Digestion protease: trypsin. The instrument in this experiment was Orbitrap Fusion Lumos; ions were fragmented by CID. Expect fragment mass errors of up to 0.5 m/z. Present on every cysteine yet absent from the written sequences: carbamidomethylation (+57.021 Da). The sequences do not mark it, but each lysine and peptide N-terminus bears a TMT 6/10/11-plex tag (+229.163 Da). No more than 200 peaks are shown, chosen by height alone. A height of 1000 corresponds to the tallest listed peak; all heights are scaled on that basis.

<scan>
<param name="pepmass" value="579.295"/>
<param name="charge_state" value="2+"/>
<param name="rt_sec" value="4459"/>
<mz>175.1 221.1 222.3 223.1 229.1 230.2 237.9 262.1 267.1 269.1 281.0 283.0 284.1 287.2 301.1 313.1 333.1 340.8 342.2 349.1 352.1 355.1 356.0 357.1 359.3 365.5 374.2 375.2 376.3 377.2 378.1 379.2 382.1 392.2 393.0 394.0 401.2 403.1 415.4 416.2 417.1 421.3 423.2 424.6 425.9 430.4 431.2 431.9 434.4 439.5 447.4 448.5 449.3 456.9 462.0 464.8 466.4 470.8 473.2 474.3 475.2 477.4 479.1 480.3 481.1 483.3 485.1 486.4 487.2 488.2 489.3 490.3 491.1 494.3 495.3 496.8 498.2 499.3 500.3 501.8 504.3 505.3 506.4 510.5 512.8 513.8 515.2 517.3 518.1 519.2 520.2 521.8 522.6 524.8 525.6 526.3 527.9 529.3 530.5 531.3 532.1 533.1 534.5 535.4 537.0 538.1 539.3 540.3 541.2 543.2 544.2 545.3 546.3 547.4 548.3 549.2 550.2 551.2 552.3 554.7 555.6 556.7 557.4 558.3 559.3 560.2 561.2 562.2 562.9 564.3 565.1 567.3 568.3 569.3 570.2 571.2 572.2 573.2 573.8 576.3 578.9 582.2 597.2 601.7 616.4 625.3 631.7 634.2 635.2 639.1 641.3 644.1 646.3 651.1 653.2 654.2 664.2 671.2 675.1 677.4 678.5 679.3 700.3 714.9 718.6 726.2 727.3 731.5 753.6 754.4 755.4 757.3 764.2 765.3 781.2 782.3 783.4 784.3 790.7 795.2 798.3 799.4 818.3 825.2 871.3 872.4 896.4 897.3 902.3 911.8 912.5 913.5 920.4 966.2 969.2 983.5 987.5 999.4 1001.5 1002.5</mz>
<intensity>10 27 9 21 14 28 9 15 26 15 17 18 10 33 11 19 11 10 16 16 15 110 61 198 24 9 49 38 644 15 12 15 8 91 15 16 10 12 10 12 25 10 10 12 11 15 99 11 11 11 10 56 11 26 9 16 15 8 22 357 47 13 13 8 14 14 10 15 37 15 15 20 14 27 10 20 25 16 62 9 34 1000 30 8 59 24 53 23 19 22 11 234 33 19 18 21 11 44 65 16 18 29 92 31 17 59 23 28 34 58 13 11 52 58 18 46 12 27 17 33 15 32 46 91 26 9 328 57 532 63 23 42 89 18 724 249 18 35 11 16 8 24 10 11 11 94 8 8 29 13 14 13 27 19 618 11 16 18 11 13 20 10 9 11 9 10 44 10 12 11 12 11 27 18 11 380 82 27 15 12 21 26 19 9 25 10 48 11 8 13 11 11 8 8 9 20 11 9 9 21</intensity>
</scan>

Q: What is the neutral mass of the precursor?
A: 1156.575 Da, i.e. (m/z − 1.00728) × 2.

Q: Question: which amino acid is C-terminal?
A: Arginine, i.e. R.

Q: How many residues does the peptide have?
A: Its length is 10 residues.

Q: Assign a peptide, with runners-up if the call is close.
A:
  GSGSGHSPSR (prob. 98%)

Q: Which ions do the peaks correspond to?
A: 570.2 p-H2O^2; 357.1 b6^2 or b2-NH3; 355.1 y7-H2O^2; 431.2 b3; 500.3 b4-H2O; 374.2 b2; 896.4 b8; 557.4 b5-H2O; 727.3 y7; 287.2 b1; 799.4 b7; 871.3 y9; 359.3 y3; 490.3 a4; 983.5 b9; 897.3 b8 13C; 872.4 y9 13C

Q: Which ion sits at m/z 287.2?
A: The ion at m/z 287.2 is b1, corresponding to the first residue (G), charge 1+.

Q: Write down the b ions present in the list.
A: b1, b2, b3, b7, b8 and b9.

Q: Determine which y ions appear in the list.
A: y3, y7 and y9.